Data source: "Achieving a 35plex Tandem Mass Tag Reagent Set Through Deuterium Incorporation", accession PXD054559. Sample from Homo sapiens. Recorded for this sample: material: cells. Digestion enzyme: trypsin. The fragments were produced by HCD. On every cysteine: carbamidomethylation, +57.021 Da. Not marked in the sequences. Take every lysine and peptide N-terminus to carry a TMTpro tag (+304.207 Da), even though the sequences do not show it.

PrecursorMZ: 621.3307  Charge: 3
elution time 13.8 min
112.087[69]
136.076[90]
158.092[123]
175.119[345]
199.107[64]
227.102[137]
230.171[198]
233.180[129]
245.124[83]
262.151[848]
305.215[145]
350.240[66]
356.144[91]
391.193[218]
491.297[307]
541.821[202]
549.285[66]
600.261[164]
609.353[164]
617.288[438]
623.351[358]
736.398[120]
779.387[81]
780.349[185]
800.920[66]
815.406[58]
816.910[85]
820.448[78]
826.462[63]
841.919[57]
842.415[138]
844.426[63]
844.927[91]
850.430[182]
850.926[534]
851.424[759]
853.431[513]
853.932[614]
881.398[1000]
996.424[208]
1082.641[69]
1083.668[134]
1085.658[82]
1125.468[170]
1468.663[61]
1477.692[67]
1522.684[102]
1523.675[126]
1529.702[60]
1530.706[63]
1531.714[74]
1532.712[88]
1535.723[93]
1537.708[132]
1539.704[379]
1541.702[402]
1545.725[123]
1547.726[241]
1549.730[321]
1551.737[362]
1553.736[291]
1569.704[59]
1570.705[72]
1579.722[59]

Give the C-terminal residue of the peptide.
R, that is, arginine.

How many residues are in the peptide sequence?
It has 10 residues.

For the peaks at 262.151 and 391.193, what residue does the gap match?
The gap is 129.042, which matches glutamate (E), residue mass 129.043.

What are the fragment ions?
112.09 imm R-NH3; 136.08 imm Y; 158.09 y1-NH3; 175.12 y1; 245.12 y2-NH3; 262.15 y2; 305.22 cleaved tag; 356.14 internal PEE; 391.19 y3; 491.30 b3++; 541.82 b4++; 600.26 y5-NH3; 617.29 y5; 623.35 b5++; 736.40 b7++; 780.35 y6; 800.92 b8++; 881.40 y7; 996.42 y8; 1082.64 b4; 1125.47 y9

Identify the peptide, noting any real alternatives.
KEDTYPEESR
Match probability: 0.99

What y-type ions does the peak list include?
y1, y2, y3, y5, y6, y7, y8 and y9.

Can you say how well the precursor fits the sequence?
Against the calculated m/z of 621.3311, the error is -0.6 ppm.